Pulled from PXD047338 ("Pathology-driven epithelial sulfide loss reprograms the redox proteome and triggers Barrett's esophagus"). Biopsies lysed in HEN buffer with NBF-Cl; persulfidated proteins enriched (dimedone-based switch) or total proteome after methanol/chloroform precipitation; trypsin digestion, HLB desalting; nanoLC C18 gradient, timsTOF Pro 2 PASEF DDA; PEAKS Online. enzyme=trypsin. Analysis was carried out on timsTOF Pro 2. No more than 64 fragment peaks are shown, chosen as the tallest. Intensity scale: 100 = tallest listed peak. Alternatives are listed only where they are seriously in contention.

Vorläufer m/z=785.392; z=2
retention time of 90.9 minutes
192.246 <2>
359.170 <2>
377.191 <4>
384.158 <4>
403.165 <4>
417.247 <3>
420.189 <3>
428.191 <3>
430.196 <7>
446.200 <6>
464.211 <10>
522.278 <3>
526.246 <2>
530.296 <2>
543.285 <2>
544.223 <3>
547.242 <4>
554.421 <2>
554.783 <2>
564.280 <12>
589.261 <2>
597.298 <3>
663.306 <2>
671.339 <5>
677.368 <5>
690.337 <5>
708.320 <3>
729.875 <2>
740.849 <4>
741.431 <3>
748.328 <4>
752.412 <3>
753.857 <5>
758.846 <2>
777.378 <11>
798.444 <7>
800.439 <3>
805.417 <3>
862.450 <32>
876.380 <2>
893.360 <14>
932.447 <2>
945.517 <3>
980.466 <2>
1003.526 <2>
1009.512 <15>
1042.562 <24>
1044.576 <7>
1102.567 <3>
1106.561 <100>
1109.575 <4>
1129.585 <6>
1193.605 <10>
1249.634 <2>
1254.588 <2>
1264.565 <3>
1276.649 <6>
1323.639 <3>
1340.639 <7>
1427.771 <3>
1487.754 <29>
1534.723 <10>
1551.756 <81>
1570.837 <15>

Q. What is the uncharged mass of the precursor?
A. Neutral mass: 1568.769 Da; formula: (m/z − 1.00728) × 2.

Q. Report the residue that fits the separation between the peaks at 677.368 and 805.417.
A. The gap amounts to 128.049; the matching residue is glutamine (Q) at residue mass 128.059.

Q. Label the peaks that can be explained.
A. y3 +EIR 417.247, y4 +M(ox) 564.280, y5 +I 677.368, y6 +Q 805.417, y7 +G 862.450, y8 +F 1009.512, y9 +P 1106.561, y10 +S 1193.605, y10^2+ 597.298, b4 464.211, y7-CH4SO 798.444, y8-CH4SO 945.517, y9-CH4SO 1042.562, y11-NH3 1323.639, b3-H2O 359.170, b4-H2O 446.200, b6-H2O 690.337, b7-NH3 748.328, b8-NH3 876.380, b11-H2O 1264.565

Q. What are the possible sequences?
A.
- QTFSPFGQIM(ox)EIR [99%]

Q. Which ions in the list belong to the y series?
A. y3, y4, y5, y6, y7, y8, y9 and y10.